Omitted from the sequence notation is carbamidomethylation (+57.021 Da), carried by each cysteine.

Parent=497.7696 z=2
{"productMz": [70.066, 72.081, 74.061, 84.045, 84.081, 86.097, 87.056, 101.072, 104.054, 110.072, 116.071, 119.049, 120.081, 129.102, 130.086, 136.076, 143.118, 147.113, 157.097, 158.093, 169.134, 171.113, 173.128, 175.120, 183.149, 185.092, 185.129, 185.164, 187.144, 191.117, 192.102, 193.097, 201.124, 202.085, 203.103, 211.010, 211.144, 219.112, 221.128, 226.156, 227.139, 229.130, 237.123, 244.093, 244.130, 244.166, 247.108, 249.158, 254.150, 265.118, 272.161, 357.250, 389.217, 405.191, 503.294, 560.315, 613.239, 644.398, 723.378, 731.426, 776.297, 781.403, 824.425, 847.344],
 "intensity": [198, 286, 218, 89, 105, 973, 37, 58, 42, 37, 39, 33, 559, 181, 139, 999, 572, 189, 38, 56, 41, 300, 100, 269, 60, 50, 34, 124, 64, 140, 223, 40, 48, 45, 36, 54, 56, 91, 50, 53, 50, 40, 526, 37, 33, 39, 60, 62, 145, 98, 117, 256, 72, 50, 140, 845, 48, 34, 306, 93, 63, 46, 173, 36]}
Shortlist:
#1 GLTYGGSLAR (99%)
Molecular formula: C43H71N13O14 | Calculated monoisotopic mass: 993.5243 Da | Intensity explained: 60% | Bond coverage: 5 of 9
Matched peaks:
175.120  y1
503.294  y5
560.315  y6
723.378  y7
824.425  y8
171.113  b2
272.161  b3
158.093  y1-NH3
229.130  y2-NH3
254.150  b3-H2O
143.118  a2
244.166  a3
173.128  int SL-CO
185.129  int LA
201.124  int SL
202.085  int GGS
237.123  int TY-CO
247.108  int TY-H2O
265.118  int TY
74.061  Imm-T
86.097  Imm-L/I
136.076  Imm-Y

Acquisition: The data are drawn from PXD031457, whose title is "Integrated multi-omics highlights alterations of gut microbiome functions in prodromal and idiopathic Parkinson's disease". Sample conditions: organism: human gut metagenome; material: feces. Digestion was done with trypsin. Analysis was carried out on Q Exactive HF.